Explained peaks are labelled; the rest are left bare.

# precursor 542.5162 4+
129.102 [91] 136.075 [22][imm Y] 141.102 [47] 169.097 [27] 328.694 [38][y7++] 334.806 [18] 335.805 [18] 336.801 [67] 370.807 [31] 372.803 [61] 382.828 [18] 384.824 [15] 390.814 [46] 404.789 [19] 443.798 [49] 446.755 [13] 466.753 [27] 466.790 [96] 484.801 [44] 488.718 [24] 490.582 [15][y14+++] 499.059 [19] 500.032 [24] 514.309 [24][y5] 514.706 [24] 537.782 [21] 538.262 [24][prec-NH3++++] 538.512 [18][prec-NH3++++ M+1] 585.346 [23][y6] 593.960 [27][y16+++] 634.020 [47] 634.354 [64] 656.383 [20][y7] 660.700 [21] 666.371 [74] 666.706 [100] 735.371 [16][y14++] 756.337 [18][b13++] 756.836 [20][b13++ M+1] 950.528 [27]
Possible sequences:
1. GSDKYFHARGNYDAAKRGPG (90%)
Mods: none
Molecular formula: C94H139N31O29
Error: +0.1 ppm
Explained intensity: 19%
Precursor neutral mass: 2166.036 Da
Order not fixed by the main ion series: G1-K4, Y5-F6, H7-D13, K16-G20

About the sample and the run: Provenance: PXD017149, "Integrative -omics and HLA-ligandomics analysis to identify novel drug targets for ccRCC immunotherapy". The sample material stems from Homo sapiens. Sample conditions: material: tumor tissue; clinical group: clear cell renal cell carcinoma; extract: HLA class II peptides (Tü39 and L243 immunoprecipitation). Measurement was carried out with no protease digestion. Fragmentation was carried out by HCD, with LTQ Orbitrap as the instrument.